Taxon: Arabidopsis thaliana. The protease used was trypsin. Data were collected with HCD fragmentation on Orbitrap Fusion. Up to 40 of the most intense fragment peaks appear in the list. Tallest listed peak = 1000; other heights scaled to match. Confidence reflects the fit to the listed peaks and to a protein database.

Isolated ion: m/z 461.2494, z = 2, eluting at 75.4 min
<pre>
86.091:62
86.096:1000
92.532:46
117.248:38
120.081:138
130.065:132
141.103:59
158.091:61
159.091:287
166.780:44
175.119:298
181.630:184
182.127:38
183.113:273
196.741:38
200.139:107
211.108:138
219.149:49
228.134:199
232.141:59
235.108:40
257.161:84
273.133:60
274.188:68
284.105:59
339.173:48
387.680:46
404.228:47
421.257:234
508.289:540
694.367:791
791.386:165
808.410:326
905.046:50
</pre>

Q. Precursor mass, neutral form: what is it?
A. Neutral mass = 2 × (m/z − 1.00728) = 920.484 Da.

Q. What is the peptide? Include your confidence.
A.
1. LNWSFVR [confident]

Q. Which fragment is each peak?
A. [(86.096, "imm. L/I"), (694.367, "y5"), (508.289, "y4"), (808.410, "y6"), (175.119, "y1"), (159.091, "imm. W"), (421.257, "y3"), (228.134, "b2"), (791.386, "y6-NH3"), (120.081, "imm. F"), (211.108, "b2-NH3"), (200.139, "a2"), (257.161, "y2-NH3"), (274.188, "y2"), (158.091, "y1-NH3"), (339.173, "y5-NH3++"), (404.228, "y3-NH3"), (235.108, "SF internal")]

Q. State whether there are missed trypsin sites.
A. None were missed.